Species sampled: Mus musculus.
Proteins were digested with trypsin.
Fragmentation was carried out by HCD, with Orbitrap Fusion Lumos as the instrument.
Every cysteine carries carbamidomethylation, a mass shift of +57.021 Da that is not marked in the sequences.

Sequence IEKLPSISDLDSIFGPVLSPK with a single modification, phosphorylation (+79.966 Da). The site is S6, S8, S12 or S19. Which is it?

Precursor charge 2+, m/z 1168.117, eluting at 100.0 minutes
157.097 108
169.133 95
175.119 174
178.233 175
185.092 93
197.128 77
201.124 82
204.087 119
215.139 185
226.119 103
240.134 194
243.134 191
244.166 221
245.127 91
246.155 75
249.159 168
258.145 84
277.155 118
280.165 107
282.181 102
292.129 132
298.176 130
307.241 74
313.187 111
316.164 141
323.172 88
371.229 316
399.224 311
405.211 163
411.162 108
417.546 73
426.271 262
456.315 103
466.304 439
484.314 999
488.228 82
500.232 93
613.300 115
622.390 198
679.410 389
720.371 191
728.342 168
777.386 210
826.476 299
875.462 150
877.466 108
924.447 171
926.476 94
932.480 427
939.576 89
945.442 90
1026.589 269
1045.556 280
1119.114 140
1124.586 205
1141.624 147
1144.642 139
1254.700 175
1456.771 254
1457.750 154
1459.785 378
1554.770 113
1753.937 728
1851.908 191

Fits S19, not S12: y(6) at 720.371, y(7) at 777.386 and y(8) at 924.447. y(6) at 720.371, y(7) at 777.386 and y(10) at 1124.586 will fit S19 but will not fit S8. A fit to y(6) at 720.371, y(7) at 777.386 and y(10) at 1124.586 is obtained with S19 and not with S6. The modification is on S19: IEKLPSISDLDSIFGPVLS[Phospho]PK.

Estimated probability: 99%
Explained peaks:
244.166 y(2)
411.162 y(3)
720.371 y(6)
777.386 y(7)
924.447 y(8)
1124.586 y(10)
1554.770 y(14)
1851.908 y(17)
926.476 y(17)++
243.134 b(2)
371.229 b(3)
484.314 b(4)
313.187 y(3)-H3PO4
426.271 y(4)-H3PO4
622.390 y(6)-H3PO4
679.410 y(7)-H3PO4
826.476 y(8)-H3PO4
939.576 y(9)-H3PO4
1026.589 y(10)-H3PO4
1141.624 y(11)-H3PO4
1254.700 y(12)-H3PO4
1456.771 y(14)-H3PO4
1753.937 y(17)-H3PO4
877.466 y(17)-H3PO4++
466.304 b(4)-H2O
215.139 a(2)
1119.114 prec-H3PO4++
157.097 internal PS-CO
169.133 internal PV-CO
185.092 internal PS
197.128 internal PV
201.124 internal SI
240.134 internal EK-H2O
258.145 internal EK
280.165 internal LPS-H2O
298.176 internal LPS
405.211 internal SIFG
500.232 internal PSISD